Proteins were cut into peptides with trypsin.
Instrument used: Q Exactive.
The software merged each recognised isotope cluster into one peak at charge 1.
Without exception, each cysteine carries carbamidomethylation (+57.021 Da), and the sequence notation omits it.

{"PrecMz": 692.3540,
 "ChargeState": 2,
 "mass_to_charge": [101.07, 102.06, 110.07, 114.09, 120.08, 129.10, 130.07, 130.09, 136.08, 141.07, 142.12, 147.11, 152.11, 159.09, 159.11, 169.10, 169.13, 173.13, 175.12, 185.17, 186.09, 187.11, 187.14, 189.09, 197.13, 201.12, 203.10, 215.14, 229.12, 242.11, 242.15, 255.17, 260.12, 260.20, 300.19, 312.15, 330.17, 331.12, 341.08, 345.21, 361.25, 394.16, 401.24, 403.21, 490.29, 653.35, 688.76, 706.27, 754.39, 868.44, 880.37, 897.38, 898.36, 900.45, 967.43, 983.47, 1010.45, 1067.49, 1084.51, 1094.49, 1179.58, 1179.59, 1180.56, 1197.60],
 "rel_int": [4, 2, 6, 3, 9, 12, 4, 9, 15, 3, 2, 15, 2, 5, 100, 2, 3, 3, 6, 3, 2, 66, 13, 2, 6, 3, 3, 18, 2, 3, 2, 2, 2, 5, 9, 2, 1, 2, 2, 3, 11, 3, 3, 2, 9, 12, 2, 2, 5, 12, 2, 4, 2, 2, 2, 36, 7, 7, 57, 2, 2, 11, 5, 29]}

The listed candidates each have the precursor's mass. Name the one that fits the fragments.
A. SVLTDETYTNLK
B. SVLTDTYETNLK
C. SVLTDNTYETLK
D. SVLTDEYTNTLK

Select C (SVLTDNTYETLK).

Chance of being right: 99%
Fragment ions:
102.06	immonium E
129.10	y1-18
130.09	y1-17
136.08	immonium Y
147.11	y1
159.11	a2
169.10	b2-18
187.11	b2
187.14	internal-LT-28
197.13	internal-LT-18
215.14	internal-LT
260.20	y2
300.19	b3
331.12	internal-TDN
361.25	y3
394.16	internal-TYE
401.24	b4
490.29	y4
653.35	y5
754.39	y6
868.44	y7
983.47	y8
1067.49	y9-17
1084.51	y9
1179.59	y10-18
1180.56	y10-17
1197.60	y10